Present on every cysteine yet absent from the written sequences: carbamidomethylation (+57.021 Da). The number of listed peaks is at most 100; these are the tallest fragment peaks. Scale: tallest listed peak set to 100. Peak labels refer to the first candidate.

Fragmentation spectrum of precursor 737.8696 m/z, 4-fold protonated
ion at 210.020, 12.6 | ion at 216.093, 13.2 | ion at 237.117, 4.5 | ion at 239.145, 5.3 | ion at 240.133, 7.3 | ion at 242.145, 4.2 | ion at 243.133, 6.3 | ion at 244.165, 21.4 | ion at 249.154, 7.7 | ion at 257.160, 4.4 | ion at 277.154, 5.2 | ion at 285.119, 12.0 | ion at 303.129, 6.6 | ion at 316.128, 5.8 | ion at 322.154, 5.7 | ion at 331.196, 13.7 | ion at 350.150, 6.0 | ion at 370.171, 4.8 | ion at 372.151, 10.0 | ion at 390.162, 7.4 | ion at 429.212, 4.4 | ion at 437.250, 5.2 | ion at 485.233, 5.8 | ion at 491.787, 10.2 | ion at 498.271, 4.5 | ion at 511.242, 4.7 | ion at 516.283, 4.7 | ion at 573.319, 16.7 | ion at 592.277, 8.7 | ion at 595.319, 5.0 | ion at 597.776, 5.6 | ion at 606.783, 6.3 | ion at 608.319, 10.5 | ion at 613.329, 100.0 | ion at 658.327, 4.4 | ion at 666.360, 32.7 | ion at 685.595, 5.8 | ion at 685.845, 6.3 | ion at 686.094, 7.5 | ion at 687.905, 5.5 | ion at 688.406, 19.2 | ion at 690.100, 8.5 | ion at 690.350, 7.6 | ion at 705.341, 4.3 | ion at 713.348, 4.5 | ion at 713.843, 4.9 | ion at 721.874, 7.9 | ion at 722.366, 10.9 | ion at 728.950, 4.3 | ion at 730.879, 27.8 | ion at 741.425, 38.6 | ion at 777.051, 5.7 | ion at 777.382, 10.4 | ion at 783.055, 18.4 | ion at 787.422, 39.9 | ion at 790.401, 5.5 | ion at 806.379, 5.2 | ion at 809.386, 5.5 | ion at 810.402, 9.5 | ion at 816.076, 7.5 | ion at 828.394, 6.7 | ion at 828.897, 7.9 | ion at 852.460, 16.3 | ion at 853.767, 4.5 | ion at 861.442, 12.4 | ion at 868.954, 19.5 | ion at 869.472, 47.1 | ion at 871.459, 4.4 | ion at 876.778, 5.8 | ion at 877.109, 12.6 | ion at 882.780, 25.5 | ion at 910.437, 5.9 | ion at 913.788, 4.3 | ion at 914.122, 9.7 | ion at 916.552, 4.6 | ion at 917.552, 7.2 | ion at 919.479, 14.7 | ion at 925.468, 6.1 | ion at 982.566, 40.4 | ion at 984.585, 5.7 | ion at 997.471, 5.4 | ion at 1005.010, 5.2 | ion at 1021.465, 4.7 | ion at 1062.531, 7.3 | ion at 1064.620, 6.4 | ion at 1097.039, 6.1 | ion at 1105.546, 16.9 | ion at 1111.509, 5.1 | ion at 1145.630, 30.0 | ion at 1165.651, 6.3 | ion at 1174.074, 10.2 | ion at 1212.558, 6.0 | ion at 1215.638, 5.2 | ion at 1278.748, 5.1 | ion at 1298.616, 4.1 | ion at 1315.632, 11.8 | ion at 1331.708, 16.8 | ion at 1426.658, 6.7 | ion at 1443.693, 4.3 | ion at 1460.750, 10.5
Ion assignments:
244.165,y2 +PK
331.196,y3 +S
613.329,y6 +PGQ
741.425,y7 +K
982.566,y9 +LQ
491.787,y9²⁺
1145.630,y10 +Y
573.319,y10²⁺
1331.708,y11 +W
666.360,y11²⁺
1460.750,y12 +E
730.879,y12²⁺
787.422,y13²⁺ +L
868.954,y14²⁺ +Y
919.479,y15²⁺ +T
1005.010,y17²⁺ +GN
1105.546,y19²⁺ +SN
1174.074,y20²⁺ +H
783.055,y20³⁺
816.076,y21³⁺ +V
853.767,y22³⁺ +I
882.780,y23³⁺ +S
925.468,y24³⁺ +Q
303.129,b3 +SSQ
390.162,b4 +S
997.471,b10
1111.509,b11 +N
1212.558,b12 +T
606.783,b12²⁺
498.271,y5-H2O
595.319,y6-H2O
852.460,y8-NH3
721.874,y12-H2O²⁺
722.366,y12-NH3²⁺
1097.039,y19-NH3²⁺
285.119,b3-H2O
372.151,b4-H2O
485.233,b5-H2O
597.776,b12-H2O²⁺
243.133,int(LE)
257.160,int(QK)
277.154,int(YL)
316.128,int(EW)
322.154,int(WY-CO)
350.150,int(WY)
370.171,int(PGQS)
429.212,int(LEW)
437.250,int(SIVH)
592.277,int(YLEW)
Ranked matches:
  SSQSIVHSNGNTYLEWYLQKPGQSPK (99%)
Mods: none
Monoisotopic mass: 2947.4464 Da
Intensity explained: 64%
Cleavages seen: 19 of 25
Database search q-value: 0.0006
Neutral mass: 2947.449 Da

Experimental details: Species listed for the study: Homo sapiens and Mus musculus. Protein cleavage by trypsin. MS instrument: Q Exactive.